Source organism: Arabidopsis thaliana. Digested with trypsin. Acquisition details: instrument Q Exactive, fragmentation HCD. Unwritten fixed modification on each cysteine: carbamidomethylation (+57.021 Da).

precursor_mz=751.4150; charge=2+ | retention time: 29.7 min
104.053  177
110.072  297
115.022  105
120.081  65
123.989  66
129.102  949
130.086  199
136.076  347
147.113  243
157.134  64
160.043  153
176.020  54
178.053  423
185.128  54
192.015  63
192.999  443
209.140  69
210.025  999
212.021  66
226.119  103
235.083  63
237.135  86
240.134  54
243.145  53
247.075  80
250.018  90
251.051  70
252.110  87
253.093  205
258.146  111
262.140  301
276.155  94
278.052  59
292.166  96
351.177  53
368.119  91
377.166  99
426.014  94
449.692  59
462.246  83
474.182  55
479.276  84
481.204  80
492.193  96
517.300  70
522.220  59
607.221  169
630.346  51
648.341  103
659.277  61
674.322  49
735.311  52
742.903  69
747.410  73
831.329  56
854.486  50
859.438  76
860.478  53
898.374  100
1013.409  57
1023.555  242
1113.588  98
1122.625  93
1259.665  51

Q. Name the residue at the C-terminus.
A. K = lysine.

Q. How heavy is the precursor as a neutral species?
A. Evaluating 2 × (m/z − 1.00728) gives 1500.815 Da.

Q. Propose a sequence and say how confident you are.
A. {"KNHVYLVMGAIEK": "high, 99%"}

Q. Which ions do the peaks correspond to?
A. 147.113 [y1] | 276.155 [y2] | 517.300 [y5] | 648.341 [y6] | 747.410 [y7] | 860.478 [y8] | 1023.555 [y9] | 1122.625 [y10] | 1259.665 [y11] | 630.346 [y11++] | 243.145 [b2] | 479.276 [b4] | 854.486 [b7] | 1113.588 [b10] | 129.102 [y1-H2O] | 130.086 [y1-NH3] | 258.146 [y2-H2O] | 226.119 [b2-NH3] | 462.246 [b4-NH3] | 742.903 [p-NH3++] | 351.177 [int(NHV)] | 104.053 [Imm-M] | 110.072 [Imm-H] | 136.076 [Imm-Y]

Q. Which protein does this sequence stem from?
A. Nitrilase 1 (NIT1, P32961), residues 116 to 128 (shared; other genes: 2).

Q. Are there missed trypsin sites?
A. Missed sites: 1, after K1.

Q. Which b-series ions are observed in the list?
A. b2, b4, b7 and b10.